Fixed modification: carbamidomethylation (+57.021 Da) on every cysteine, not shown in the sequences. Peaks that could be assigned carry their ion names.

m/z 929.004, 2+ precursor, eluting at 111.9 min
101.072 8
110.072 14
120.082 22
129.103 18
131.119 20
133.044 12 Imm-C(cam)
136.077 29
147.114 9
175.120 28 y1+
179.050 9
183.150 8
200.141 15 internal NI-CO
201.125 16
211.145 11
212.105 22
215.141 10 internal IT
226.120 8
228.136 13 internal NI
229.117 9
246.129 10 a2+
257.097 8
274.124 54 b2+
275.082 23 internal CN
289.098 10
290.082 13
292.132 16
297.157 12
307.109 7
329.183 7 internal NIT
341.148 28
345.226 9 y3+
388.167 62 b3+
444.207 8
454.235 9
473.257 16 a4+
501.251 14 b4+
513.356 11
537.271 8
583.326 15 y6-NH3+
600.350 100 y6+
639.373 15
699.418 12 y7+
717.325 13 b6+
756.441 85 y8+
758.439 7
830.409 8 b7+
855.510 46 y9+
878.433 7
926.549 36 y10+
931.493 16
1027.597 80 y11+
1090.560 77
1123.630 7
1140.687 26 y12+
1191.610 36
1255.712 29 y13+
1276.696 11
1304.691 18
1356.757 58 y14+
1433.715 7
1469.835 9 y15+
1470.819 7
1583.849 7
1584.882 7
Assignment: LCNITDITAVGVPASGLR
Posterior probability: 99%
Formula: C79H137N23O26S
Calculated mass: 1855.9826 Da
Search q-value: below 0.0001
Organism: Candida albicans
Neutral mass: 1855.993 Da
Order not shown by the fragments: L1-C2, P13-S15, G16-L17

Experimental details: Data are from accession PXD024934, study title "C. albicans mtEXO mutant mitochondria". Derived from Candida albicans. Sample details: material: isolated mitochondria; extract: FASP trypsin digest. Proteolysis: trypsin. The fragmentation method was HCD, and the measurements were made on LTQ Orbitrap Elite.